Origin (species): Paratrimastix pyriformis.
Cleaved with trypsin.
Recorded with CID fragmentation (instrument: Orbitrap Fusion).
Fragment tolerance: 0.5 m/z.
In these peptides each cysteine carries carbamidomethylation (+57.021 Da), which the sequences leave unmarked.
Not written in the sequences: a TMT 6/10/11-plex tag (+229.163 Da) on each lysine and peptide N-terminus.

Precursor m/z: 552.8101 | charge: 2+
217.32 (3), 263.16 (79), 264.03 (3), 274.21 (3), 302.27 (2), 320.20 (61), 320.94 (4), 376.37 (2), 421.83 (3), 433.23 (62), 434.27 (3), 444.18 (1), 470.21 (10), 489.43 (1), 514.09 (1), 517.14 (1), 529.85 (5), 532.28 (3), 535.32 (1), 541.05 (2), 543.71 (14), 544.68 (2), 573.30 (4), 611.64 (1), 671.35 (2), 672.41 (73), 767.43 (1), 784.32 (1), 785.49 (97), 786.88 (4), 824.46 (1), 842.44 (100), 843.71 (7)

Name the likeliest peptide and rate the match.
VDEVLGPF, 99%

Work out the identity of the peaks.
y2: 263.16
y3-18: 302.27
y3: 320.20
y4: 433.23
y4 13C: 434.27
y5: 532.28
precursor-18^2+: 543.71
b3: 573.30
b4: 672.41
b5-18: 767.43
b5: 785.49
b6-18: 824.46
b6: 842.44

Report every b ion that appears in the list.
b3, b4, b5 and b6.

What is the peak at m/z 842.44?
m/z 842.44: b6, the first 6 residues (VDEVLG), charge 1+.

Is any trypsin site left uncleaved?
Missed sites: 0.

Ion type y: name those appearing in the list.
y2, y3, y4 and y5.